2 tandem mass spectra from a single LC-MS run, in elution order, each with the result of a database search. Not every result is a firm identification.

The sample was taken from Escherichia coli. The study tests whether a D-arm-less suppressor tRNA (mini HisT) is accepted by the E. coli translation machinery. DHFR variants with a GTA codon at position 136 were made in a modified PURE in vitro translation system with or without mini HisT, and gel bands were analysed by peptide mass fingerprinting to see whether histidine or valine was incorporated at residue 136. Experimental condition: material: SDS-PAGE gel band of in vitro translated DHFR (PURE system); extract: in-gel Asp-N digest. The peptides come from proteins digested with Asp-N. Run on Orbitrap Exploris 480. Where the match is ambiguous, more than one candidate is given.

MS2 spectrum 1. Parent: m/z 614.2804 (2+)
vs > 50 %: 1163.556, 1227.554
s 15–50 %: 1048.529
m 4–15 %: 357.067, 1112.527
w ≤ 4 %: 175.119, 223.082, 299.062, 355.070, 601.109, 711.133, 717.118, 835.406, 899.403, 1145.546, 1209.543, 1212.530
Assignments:
ion	m/z
y1 +R	175.12
y8	899.40
y10 +GR	1112.53
y8-64	835.41
y10-64	1048.53
precursor	1227.55
Matches:
* DGRGNYSM[Oxidation]GVR, probability 80%
* anything else, probability 20%

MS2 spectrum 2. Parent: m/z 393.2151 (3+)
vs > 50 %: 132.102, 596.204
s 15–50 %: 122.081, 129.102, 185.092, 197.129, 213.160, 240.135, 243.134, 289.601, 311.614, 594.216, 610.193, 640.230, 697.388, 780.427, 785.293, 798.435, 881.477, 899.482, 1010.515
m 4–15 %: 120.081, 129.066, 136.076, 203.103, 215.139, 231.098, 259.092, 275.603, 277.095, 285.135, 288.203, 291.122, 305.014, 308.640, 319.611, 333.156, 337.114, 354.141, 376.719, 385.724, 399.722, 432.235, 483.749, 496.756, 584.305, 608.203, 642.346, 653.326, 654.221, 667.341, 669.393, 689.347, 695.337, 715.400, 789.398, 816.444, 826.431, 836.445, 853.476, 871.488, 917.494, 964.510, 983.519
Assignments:
ion	m/z
y1 +I	132.10
b6	715.40
b7 +T	816.44
b8 +T	917.49
y2-18	243.13
b2-18	240.14
b5-18	584.31
b6-18	697.39
b7-18	798.44
b7-18^2+	399.72
b8-18	899.48
Matches:
* EKSKELTTEI, probability 90%
Elemental formula: C50H88N12O20; Intensity explained: 26%; From protein: Keratin, type I cytoskeletal 10 (KRT10, P13645); Position in protein: 342-351; Organism: Homo sapiens